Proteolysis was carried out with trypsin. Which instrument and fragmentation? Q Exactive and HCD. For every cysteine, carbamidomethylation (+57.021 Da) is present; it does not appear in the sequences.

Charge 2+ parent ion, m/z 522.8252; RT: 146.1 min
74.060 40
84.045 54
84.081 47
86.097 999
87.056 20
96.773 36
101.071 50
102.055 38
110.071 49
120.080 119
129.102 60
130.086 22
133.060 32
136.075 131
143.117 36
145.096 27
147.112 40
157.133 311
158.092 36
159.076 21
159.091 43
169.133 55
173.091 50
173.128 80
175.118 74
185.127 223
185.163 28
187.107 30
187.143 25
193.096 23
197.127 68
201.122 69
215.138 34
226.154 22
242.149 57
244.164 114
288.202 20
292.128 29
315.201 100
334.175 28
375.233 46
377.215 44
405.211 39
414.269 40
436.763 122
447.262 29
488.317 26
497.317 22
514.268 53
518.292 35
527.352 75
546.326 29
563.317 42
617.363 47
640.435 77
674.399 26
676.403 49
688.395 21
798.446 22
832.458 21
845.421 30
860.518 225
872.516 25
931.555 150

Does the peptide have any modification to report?
None.

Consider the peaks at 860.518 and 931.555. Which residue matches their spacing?
Measured gap 71.037 versus residue mass 71.037: a match to alanine (A).

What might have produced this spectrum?
IAGYILVAPK
P(correct): 99%

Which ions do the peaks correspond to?
84.081 (imm K-NH3); 86.097 (imm L/I); 129.102 (y1-H2O); 130.086 (y1-NH3); 136.075 (imm Y); 147.112 (y1); 157.133 (a2); 185.127 (b2); 226.154 (y2-H2O); 242.149 (b3); 244.164 (y2); 292.128 (int AGY); 315.201 (y3); 334.175 (int GYI); 377.215 (a4); 405.211 (b4); 414.269 (y4); 518.292 (b5); 527.352 (y5); 640.435 (y6); 860.518 (y8); 931.555 (y9)